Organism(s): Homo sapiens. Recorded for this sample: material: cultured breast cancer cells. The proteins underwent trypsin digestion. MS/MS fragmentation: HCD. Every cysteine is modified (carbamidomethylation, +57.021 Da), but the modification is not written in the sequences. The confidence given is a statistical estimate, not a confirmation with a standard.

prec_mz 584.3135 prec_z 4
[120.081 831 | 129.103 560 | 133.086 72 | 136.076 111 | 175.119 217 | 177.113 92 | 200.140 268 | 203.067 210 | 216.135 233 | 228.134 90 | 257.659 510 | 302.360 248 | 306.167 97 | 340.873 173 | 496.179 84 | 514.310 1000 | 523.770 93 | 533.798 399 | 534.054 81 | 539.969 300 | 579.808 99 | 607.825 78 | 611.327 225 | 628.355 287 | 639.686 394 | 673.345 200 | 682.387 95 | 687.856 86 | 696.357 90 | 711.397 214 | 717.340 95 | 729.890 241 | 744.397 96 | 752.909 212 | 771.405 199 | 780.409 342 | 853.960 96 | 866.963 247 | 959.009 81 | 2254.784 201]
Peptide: SDSKALDLLDRMLTFNPNKR (firm)
Modified residues: none
Molecular formula: C100H168N30O32S
Theoretical neutral mass: 2333.2162 Da
Error: +3.7 ppm
Explained intensity: 78%
Taxon: Homo sapiens
Precursor neutral mass: 2333.225 Da
Residues whose order the peaks leave open: S1-D2, A5-L6, L9-R11, P17-K19
Fragment annotation: immonium F 120.081 | y1 175.119 | internal-KA 200.140 | b2 203.067 | internal-SK 216.135 | y4 2+ 257.659 | y5-NH3 2+ 306.167 | y4 514.310 | y18 4+ 533.798 | y13 3+ 539.969 | precursor-H2O 4+ 579.808 | b11 2+ 607.825 | y5-NH3 611.327 | y5 628.355 | y16 3+ 639.686 | b12 2+ 673.345 | y17 3+ 682.387 | y11-NH3 2+ 687.856 | y18 3+ 711.397 | b7 717.340 | b13 2+ 729.890 | y12-NH3 2+ 744.397 | y12 2+ 752.909 | b14-H2O 2+ 771.405 | b14 2+ 780.409 | y14 2+ 866.963